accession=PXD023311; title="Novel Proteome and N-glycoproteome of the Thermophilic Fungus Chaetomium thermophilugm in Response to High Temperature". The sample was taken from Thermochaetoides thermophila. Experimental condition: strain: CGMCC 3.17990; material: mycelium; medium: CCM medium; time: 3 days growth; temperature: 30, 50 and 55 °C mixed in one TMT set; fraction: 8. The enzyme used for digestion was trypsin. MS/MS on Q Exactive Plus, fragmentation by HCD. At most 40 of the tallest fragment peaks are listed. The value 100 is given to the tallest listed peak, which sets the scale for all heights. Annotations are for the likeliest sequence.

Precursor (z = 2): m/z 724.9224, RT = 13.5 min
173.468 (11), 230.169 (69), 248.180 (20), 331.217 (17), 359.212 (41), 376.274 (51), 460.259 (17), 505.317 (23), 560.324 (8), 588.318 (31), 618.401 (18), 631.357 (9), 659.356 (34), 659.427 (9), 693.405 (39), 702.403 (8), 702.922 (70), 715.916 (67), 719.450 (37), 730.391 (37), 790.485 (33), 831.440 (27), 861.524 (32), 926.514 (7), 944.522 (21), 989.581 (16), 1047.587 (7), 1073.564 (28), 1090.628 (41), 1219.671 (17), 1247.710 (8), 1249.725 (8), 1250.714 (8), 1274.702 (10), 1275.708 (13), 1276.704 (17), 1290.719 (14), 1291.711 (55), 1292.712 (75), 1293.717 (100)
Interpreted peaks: 376.274 -> y1, 505.317 -> y2, 618.401 -> y3, 719.450 -> y4, 790.485 -> y5, 861.524 -> y6, 989.581 -> y7, 1090.628 -> y8, 359.212 -> b1, 460.259 -> b2, 588.318 -> b3, 659.356 -> b4, 730.391 -> b5, 831.440 -> b6, 944.522 -> b7, 1073.564 -> b8, 926.514 -> b7-H2O, 331.217 -> a1, 560.324 -> a3, 631.357 -> a4, 715.916 -> precursor-H2O++, 230.169 -> intact tag
Ranking:
#1 [TMT6plex]-ETQAATLEK[TMT6plex] (prob. 99%)
Modified residues: a TMT 6/10/11-plex tag on the N-terminus and a TMT 6/10/11-plex tag on K9
Chemical formula: C57[13C]8H111N13[15N]2O21
Intensity explained: 58%
Source protein: Kinesin-like protein (CTHT_0034320, G0S663)
Organism: Chaetomium thermophilum
Stretches of unproven order: none